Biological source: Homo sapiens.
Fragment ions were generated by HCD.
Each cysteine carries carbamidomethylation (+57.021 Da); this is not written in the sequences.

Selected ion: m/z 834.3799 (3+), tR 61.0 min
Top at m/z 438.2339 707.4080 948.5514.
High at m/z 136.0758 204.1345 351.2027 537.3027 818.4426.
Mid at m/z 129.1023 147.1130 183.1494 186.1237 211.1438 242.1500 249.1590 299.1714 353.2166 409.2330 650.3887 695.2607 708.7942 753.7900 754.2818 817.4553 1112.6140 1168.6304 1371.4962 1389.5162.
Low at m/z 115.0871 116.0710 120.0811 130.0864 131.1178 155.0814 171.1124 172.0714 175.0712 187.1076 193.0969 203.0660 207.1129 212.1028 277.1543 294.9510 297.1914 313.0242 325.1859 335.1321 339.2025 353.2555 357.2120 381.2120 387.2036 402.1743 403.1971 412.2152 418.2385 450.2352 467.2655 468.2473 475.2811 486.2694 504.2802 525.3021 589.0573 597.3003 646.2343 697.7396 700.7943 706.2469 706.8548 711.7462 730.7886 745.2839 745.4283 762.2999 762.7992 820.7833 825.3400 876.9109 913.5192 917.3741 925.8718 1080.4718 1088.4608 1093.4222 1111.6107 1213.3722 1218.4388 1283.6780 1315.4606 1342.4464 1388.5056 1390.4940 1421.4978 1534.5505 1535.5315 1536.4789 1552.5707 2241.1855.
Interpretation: SCNGDSGGPLICN(deam)GYLQGLVSFGK
Probability correct: 80%
Runners-up: SCN(deam)GDSGGPLICNGYLQGLVSFGK (5%)
From protein: Kallikrein-4 (KLK4, Q9Y5K2); Taxon: Homo sapiens; Observed mass: 2500.118 Da
Ions assigned for the leading candidate:
707.41  y(7)
438.23  y(4)
948.55  y(9)
136.08  imm. Y
818.44  y(8)-NH3
537.30  y(5)
351.20  y(3)
204.13  y(2)
650.39  y(6)
409.23  y(8)-H2O++
817.46  y(8)-H2O
129.10  y(1)-H2O
242.15  LQ internal
299.17  LQG internal
183.15  PL-CO internal
249.16  YL-CO internal
186.12  y(2)-H2O
147.11  y(1)
1112.61  y(10) 13C
211.14  PL internal
1168.63  y(11)
1111.61  y(10)
387.20  LIC internal
120.08  imm. F
187.11  y(2)-NH3
203.07  DS internal
418.24  y(8)++
325.19  GGPL internal
175.07  DS-CO internal
155.08  GP internal
130.09  y(1)-NH3
277.15  YL internal
212.10  GGP internal
357.21  GLVS internal
172.07  NG internal
171.11  GL internal